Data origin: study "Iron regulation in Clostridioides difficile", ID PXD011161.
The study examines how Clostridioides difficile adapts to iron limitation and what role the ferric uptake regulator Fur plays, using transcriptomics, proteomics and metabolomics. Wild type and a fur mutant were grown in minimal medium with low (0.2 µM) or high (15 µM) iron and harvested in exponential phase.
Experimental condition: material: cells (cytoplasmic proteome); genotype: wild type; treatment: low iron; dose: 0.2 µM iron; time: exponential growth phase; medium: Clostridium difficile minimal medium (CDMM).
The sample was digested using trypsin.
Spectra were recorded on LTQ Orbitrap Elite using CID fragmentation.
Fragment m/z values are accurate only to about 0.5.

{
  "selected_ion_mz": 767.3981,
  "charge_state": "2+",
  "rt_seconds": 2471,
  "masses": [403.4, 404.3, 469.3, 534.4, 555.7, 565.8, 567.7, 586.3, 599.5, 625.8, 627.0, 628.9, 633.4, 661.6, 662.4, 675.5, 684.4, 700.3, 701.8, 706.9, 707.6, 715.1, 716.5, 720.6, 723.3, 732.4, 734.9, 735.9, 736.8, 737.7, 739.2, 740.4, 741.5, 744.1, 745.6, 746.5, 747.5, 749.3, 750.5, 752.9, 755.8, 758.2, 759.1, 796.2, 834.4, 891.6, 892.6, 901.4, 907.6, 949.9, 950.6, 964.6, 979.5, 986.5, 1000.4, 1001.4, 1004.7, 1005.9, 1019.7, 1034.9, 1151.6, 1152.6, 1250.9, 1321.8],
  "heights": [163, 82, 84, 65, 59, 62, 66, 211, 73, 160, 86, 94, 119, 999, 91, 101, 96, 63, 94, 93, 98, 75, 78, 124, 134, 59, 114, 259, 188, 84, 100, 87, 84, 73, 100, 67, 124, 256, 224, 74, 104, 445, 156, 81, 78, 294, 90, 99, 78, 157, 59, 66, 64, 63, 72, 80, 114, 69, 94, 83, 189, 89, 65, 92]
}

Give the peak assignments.
534.4 (y5); 633.4 (y6 +V); 720.6 (y7 +S); 834.4 (y8 +N); 891.6 (y9 +G); 1004.7 (y10 +L); 1151.6 (y11 +M[+15.9949]); 1250.9 (y12 +V); 675.5 (y13^2 +V); 700.3 (b7); 901.4 (b9 +NS); 1000.4 (b10 +V); 986.5 (y10-H2O); 715.1 (y14-H2O^2); 758.2 (precursor-H2O^2); 892.6 (y9 M+1); 1152.6 (y11 M+1)

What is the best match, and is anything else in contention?
SPVVM[+15.9949]LGNSVTSAQK (prob. 99%)